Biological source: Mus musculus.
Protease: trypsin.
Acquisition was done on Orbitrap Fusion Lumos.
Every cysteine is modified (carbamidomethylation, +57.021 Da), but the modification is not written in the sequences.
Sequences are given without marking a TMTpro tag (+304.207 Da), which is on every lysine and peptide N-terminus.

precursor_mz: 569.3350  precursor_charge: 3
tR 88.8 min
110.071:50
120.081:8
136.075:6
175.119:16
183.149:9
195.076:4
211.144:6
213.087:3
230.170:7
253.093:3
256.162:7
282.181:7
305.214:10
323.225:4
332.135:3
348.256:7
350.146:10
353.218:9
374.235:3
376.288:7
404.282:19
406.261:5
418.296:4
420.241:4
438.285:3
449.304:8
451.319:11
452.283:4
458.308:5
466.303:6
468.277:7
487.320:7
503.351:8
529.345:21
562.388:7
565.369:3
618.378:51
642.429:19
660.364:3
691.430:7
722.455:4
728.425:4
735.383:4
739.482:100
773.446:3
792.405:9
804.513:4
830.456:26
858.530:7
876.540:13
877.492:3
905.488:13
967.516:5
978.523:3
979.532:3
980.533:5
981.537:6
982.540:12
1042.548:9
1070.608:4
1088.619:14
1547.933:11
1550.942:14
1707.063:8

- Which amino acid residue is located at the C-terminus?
  R, that is, arginine.

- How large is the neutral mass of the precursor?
  The calculation (m/z − 1.00728) × 3 returns 1704.983 Da.

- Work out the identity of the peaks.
  y1+ 175.119
y4+ 458.308
y5+ 529.345
y6+ 642.429
y7+ 739.482
y8+ 876.540
y10+ 1088.619
b1+ 404.282
b2+ 503.351
b3+ 618.378
b5+ 830.456
b6+ 967.516
b10++ 660.364
y7-NH3+ 722.455
y10-H2O+ 1070.608
a1+ 376.288
PL-CO internal 183.149
PL internal 211.144
DP internal 213.087
DH internal 253.093
PLA internal 282.181
PDH internal 350.146
PLAA internal 353.218
PLAAL internal 466.303
PLAALV internal 565.369
imm. H 110.071
whole tag 305.214

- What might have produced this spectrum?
  VVDPDHPLAALVR (prob. 99%)

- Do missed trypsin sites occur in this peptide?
  None.

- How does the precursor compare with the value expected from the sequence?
  The computed m/z is 569.3355; the error is therefore -0.9 ppm.